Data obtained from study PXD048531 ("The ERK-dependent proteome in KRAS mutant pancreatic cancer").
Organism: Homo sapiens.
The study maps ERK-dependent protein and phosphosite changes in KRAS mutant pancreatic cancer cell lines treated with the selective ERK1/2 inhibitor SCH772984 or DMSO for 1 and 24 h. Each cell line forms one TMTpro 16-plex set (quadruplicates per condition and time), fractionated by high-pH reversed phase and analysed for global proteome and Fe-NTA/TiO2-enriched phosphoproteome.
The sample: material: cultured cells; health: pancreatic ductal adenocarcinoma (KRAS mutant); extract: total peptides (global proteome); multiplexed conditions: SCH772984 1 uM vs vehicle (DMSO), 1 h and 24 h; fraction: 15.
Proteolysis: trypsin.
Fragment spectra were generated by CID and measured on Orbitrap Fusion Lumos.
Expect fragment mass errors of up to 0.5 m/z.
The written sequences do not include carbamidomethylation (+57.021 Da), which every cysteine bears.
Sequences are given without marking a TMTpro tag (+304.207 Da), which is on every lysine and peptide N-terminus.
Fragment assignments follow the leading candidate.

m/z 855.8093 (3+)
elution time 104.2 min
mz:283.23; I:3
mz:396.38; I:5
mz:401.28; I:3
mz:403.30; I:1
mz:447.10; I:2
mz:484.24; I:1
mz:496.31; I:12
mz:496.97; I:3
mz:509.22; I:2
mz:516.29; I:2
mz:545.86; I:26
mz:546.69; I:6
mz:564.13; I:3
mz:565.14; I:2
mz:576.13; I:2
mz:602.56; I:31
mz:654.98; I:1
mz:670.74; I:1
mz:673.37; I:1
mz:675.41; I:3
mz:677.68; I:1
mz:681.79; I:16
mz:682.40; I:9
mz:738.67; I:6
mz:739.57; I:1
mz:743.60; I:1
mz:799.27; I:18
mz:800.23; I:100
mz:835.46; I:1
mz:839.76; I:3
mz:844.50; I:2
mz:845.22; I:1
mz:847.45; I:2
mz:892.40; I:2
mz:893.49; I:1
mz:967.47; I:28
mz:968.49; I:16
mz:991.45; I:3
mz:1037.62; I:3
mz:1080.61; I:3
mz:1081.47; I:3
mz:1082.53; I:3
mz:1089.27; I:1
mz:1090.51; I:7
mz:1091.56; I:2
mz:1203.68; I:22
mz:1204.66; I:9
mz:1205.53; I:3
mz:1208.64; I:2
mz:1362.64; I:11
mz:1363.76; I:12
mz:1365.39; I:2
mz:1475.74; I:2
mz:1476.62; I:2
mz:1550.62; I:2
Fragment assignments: y5 (516.29); y8 (799.27); y10 (967.47); y11 (1080.61); y12 (1208.64); y14 (1362.64); y14^2 (681.79); y15 (1475.74); y15^2 (738.67); y22^2 (1081.47); b4 (675.41); b5 (835.46); b6 (892.40); b7 (991.45); b7^2 (496.31); b8 (1090.51); b8^2 (545.86); b9 (1203.68); b9^2 (602.56); b13^2 (800.23); b6 13C (893.49); y10 13C (968.49); b8 13C (1091.56); b9 13C (1204.66); y14 13C (1363.76)
Sequence: VTAVCGVVLPGQLPAPGELGGNR
Posterior probability: 0.99
Formula: C106[13C]7H190N30[15N]2O33S
Intensity explained: 83%
Backbone bonds with an ion: 12 of 22
From protein: Midasin (MDN1, Q9NU22)
Protein positions: 267-289
Protein's organism: Homo sapiens
Precursor neutral mass: 2564.406 Da